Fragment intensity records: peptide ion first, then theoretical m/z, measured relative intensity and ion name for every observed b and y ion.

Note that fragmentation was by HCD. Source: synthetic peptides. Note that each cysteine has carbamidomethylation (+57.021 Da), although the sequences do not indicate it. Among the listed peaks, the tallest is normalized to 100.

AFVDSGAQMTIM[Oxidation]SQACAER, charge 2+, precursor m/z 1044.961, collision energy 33
175.119 99 y1
219.113 100 b2
375.199 28 y3
433.208 32 b4
648.299 39 b7

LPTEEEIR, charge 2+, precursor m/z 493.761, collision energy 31
175.119 28 y1
211.144 10 b2
288.203 19 y2
338.169 1 y5^2+
388.693 2 y6^2+
417.246 4 y3
437.219 100 y7^2+
441.234 2 b4
546.288 15 y4
570.277 1 b5
675.331 29 y5
699.320 3 b6
776.378 55 y6
873.431 25 y7

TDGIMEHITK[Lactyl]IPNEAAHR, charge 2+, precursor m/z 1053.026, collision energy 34
175.119 100 y1
217.082 33 b2
274.103 50 b3
387.187 38 b4
518.228 31 b5
647.271 32 b6
784.329 90 b7

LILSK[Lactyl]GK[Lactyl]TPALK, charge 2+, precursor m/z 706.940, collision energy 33
147.113 20 y1
227.175 84 b2
260.197 15 y2
340.259 11 b3
427.292 7 b4
428.287 92 y4
493.798 26 y8^2+
529.334 30 y5
537.314 10 y9^2+
593.856 12 y10^2+
729.451 13 y6
786.472 100 y7
986.588 40 y8
1073.620 77 y9
1186.704 73 y10

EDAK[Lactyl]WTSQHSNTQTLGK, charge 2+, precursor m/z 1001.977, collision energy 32
147.113 24 y1
204.134 36 y2
245.077 4 b2
317.218 28 y3
418.266 38 y4
516.230 44 b4
546.325 3 y5
678.794 6 b11^2+
702.309 29 b5
744.365 100 y13^2+
761.415 29 y7
843.871 17 b14^2+
848.447 4 y8
879.942 35 y15^2+
985.506 72 y9
1242.539 27 b10
1301.644 67 y12
1356.582 7 b11
1487.724 28 y13
1799.819 31 b15

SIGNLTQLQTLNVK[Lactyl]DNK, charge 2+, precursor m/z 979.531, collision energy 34
147.113 46 y1
201.123 69 b2
258.145 21 b3
261.156 53 y2
372.188 37 b4
376.183 40 y3
485.272 19 b5
576.299 100 y4
586.320 11 b6
675.367 36 y5
789.410 47 y6
902.494 27 y7
1003.542 50 y8
1131.600 20 y9
1244.684 52 y10
1473.791 23 y12